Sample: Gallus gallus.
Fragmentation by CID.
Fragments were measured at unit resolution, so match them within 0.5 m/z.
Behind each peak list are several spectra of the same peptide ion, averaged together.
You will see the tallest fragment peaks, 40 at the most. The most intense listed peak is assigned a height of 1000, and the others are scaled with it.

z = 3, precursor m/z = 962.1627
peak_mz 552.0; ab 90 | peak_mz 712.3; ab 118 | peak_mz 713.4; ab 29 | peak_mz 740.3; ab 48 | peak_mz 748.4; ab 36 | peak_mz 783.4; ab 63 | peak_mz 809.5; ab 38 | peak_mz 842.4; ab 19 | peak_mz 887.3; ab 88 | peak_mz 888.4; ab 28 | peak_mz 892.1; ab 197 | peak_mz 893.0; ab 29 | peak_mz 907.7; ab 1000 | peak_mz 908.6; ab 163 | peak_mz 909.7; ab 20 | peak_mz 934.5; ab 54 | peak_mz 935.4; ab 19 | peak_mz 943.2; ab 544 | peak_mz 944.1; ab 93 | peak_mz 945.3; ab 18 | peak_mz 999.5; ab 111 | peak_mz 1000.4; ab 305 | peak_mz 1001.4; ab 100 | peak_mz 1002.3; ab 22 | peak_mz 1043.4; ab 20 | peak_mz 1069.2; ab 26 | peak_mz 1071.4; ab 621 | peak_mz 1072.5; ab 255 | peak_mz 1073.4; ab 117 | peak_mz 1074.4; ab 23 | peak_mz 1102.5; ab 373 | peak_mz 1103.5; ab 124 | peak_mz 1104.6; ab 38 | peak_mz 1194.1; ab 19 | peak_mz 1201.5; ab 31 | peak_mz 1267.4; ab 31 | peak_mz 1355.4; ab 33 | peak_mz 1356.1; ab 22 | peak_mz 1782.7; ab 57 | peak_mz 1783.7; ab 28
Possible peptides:
1. AALLEELFLAPVC(cam)QQVPAWMDDVLR - 90%
Elemental formula: C131H206N32O37S2
Protein's organism: Gallus gallus
Order taken from the database: A1-L7, P11-V12, C13-Q15, P17-W19, M20-L24
Assigned peaks:
552.0 y9++
712.3 a7
740.3 b7
748.4 y6
809.5 y13++
887.3 b8
888.4 b8 iso1
892.1 b16++
907.7 y15++
943.2 y16++
999.5 y17++
1000.4 b9
1001.4 b9 iso1
1069.2 b19++
1071.4 b10
1072.5 b10 iso1
1102.5 y9
1103.5 y9 iso1
1201.5 y10
1267.4 b12
1356.1 b24++
1782.7 b16
1783.7 b16 iso1